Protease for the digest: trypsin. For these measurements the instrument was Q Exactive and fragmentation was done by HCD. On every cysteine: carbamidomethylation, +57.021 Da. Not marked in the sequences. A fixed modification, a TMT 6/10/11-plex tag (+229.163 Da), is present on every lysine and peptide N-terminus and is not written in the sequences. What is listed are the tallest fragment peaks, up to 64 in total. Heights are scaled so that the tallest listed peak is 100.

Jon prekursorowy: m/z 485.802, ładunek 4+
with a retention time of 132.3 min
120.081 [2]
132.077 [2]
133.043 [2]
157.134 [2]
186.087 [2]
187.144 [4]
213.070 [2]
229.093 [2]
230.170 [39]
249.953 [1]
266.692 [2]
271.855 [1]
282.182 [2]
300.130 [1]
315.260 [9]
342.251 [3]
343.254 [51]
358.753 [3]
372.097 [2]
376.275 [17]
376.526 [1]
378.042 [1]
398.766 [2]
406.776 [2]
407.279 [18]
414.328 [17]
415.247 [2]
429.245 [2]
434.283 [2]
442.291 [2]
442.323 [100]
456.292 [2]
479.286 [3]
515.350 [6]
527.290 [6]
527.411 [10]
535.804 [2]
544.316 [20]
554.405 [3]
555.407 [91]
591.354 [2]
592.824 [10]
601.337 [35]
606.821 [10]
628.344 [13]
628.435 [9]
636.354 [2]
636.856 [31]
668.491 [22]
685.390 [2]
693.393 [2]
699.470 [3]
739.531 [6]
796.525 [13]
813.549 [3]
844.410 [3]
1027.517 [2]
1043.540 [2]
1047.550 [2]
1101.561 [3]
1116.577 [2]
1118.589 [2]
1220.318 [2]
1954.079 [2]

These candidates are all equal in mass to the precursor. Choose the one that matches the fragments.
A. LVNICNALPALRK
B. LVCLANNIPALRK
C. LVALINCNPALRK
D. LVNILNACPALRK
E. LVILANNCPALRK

Selected: E, LVILANNCPALRK.

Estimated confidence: 99%
Ion assignments:
m/z 133.043: immonium C(cam)
m/z 186.087: int(AN)
m/z 229.093: int(NN)
m/z 230.170: cleaved tag
m/z 266.692: y2++
m/z 271.855: y5+++
m/z 282.182: int(PAL)
m/z 300.130: int(ANN)
m/z 315.260: a1
m/z 343.254: b1
m/z 358.753: y4++
m/z 376.275: y1
m/z 398.766: y5-NH3++
m/z 407.279: y5++
m/z 414.328: a2
m/z 442.323: b2
m/z 515.350: y2-NH3
m/z 527.411: a3
m/z 535.804: y7-NH3++
m/z 544.316: y7++
m/z 555.407: b3
m/z 592.824: y8-NH3++
m/z 601.337: y8++
m/z 628.344: y9-NH3++
m/z 628.435: y3-NH3
m/z 636.856: y9++
m/z 668.491: b4
m/z 693.393: y10++
m/z 699.470: y4-NH3
m/z 739.531: b5
m/z 796.525: y5-NH3
m/z 813.549: y5